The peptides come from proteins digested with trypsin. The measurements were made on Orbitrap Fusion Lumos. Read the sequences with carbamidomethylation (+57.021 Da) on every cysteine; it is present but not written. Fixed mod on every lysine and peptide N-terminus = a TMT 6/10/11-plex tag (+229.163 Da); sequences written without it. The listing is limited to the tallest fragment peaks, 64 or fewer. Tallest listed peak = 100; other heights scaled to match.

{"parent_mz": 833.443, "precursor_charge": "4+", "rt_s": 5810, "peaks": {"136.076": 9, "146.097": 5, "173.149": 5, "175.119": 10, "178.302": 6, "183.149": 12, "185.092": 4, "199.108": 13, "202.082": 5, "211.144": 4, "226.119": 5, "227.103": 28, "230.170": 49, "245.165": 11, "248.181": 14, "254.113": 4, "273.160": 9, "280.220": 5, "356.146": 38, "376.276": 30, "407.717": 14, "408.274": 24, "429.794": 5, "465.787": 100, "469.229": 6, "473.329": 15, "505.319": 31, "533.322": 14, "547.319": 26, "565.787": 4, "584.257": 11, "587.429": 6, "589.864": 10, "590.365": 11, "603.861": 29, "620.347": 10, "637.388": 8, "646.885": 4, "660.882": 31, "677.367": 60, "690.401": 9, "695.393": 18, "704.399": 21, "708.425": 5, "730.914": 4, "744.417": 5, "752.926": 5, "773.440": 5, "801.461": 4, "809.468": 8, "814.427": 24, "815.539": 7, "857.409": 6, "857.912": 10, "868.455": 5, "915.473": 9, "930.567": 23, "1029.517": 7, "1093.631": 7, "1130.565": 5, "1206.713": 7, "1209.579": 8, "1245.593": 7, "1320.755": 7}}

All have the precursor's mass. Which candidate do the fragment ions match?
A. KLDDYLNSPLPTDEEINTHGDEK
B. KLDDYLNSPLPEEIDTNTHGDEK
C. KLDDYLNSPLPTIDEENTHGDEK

B

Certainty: very high
Explained peaks:
136.076 → immonium Y
183.149 → internal-PL-CO
185.092 → internal-SP
199.108 → internal-PE-CO
202.082 → internal-NS
211.144 → internal-PL
227.103 → internal-PE
230.170 → intact tag
356.146 → internal-PEE
376.276 → y1
407.717 → y5++
408.274 → b3++
465.787 → b4++
469.229 → internal-LPEE
505.319 → y2
547.319 → b5++
565.787 → y8++
584.257 → internal-PEEID
587.429 → b1
603.861 → b6++
620.347 → y3
660.882 → b7++
677.367 → y4
695.393 → b8-H2O++
704.399 → b8++
744.417 → b9-NH3++
752.926 → b9++
809.468 → b10++
814.427 → y5
815.539 → b3
857.409 → y13++
857.912 → y13++ 13C
915.473 → y6
930.567 → b4
1029.517 → y7
1093.631 → b5
1130.565 → y8
1206.713 → b6
1245.593 → y9
1320.755 → b7